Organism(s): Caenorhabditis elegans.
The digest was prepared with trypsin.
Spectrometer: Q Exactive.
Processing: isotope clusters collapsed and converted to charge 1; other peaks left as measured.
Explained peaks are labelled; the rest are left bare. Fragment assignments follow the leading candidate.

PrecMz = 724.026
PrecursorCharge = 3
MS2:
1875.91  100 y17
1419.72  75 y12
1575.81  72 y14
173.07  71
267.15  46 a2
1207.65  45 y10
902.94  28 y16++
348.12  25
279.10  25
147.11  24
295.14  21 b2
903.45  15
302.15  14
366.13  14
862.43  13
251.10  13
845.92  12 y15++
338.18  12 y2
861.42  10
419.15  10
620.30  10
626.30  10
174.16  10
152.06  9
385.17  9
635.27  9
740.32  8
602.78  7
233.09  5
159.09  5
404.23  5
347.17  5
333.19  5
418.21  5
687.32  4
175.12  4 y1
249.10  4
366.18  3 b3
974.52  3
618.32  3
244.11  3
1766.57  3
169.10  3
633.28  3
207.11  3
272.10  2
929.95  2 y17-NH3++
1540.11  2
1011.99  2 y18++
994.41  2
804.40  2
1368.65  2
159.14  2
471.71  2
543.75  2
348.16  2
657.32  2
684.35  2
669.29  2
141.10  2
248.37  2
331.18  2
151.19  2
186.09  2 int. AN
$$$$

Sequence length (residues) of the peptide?
19 residues in total.

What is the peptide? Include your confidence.
FFANDGVPDTGRELIAEYR
Confidence: confident